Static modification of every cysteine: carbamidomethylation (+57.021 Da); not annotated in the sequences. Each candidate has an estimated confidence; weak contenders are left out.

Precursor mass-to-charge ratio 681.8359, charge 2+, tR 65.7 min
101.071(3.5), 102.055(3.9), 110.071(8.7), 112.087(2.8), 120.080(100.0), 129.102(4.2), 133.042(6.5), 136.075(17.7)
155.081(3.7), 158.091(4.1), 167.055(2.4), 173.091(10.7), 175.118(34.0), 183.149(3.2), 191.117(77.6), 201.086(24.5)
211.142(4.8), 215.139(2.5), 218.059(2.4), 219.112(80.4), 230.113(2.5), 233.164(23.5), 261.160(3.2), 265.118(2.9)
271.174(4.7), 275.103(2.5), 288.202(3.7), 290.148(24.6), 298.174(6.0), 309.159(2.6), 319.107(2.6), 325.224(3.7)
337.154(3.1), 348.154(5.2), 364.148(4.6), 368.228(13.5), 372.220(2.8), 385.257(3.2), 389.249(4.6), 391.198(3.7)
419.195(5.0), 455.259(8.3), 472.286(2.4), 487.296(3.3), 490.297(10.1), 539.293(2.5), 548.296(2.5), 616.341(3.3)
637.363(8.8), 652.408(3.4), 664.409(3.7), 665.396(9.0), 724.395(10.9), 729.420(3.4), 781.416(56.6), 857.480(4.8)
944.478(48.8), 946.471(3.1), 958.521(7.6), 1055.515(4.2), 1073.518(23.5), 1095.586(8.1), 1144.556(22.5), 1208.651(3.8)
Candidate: AFAEYGSFTTLR
Chance of being right: 99%
Mods: none
Molecular formula: C63H91N15O19
Explained intensity: 78%
Backbone bonds with an ion: 10 of 11
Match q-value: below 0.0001
Residues whose order the peaks leave open: A1-F2
Ion assignments: 120.080 [F immonium]; 219.112 [b2]; 191.117 [a2]; 781.416 [y7]; 944.478 [y8]; 175.118 [y1]; 290.148 [b3]; 201.086 [internal AE]; 1073.518 [y9]; 1144.556 [y10]; 136.075 [Y immonium]; 724.395 [y6]; 173.091 [internal AE-CO]; 490.297 [y4]; 637.363 [y5]; 348.154 [internal FAE]; 419.195 [b4]; 271.174 [y2-NH3]; 389.249 [y3]; 364.148 [internal AEY]; 1055.515 [y9-H2O]; 158.091 [y1-NH3]; 102.055 [E immonium]; 391.198 [a4]; 288.202 [y2]; 112.087 [R-NH3 immonium]; 372.220 [y3-NH3]; 215.139 [internal TL]; 472.286 [y4-H2O]

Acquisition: Species: Nitrospira moscoviensis. Recorded for this sample: run type: fraction series; strain: M-1; genome: NZ_CP011801.1; material: cells; medium: NOB mineral salts medium with nitrite; setting: membrane bioreactor, steady state; extract: soluble protein fraction, high pH reversed-phase fractionated; fraction: high pH fraction 6. Peptides were generated by digestion with trypsin. Instrument: Q Exactive.